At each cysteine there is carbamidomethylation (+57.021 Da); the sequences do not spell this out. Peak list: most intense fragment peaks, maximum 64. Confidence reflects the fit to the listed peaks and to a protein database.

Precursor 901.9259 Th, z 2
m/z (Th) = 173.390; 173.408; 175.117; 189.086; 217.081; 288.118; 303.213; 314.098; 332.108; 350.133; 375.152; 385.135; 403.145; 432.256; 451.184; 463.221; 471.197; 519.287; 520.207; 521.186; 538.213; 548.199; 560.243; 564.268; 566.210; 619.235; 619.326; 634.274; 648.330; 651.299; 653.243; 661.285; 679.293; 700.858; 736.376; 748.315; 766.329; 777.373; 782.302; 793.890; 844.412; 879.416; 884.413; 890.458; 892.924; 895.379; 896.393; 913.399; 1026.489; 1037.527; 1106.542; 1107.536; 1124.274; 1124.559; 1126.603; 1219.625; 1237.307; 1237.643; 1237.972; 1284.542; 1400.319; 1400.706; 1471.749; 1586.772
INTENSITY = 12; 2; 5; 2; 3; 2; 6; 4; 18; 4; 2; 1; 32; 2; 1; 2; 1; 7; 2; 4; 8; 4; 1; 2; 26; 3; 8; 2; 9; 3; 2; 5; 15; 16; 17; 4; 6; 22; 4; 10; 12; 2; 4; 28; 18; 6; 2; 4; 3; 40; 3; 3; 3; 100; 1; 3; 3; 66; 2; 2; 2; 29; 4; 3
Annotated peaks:
175.117 → y_1 +R
303.213 → y_2 +K
432.256 → y_3 +E
519.287 → y_4 +S
648.330 → y_5 +E
777.373 → y_6 +E
890.458 → y_7 +L
1037.527 → y_8 +F
1124.559 → y_9 +S
1237.643 → y_10 +L
619.326 → y_10++
1400.706 → y_11 +Y
700.858 → y_11++
1471.749 → y_12 +A
736.376 → y_12++
1586.772 → y_13 +D
793.890 → y_13++
844.412 → y_14++ +T
217.081 → b_2 +DT
332.108 → b_3 +D
403.145 → b_4 +A
566.210 → b_5 +Y
679.293 → b_6 +L
766.329 → b_7 +S
913.399 → b_8 +F
1106.542 → y_9-H2O
1107.536 → y_9-NH3
1219.625 → y_10-H2O
314.098 → b_3-H2O
385.135 → b_4-H2O
548.199 → b_5-H2O
661.285 → b_6-H2O
748.315 → b_7-H2O
895.379 → b_8-H2O
189.086 → a_2
375.152 → a_4
538.213 → a_5
651.299 → a_6
892.924 → precursor-H2O++
288.118 → int(TDA)
350.133 → int(DAY)
451.184 → int(TDAY)
463.221 → int(DAYL)
Candidate: DTDAYLSFLEESEKR (firm)
Modifications: none | Molecular formula: C78H119N19O30 | Theoretical neutral mass: 1801.8370 Da | Precursor mass error: +0.1 ppm | Backbone bonds with an ion: 14 of 14 | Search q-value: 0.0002 | Species: Ferrimicrobium acidiphilum

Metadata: The sample is from Ferrimicrobium acidiphilum DSM 19497. Proteins were proteolysed with trypsin. The measurements used Orbitrap Fusion as the mass spectrometer and HCD for fragmentation.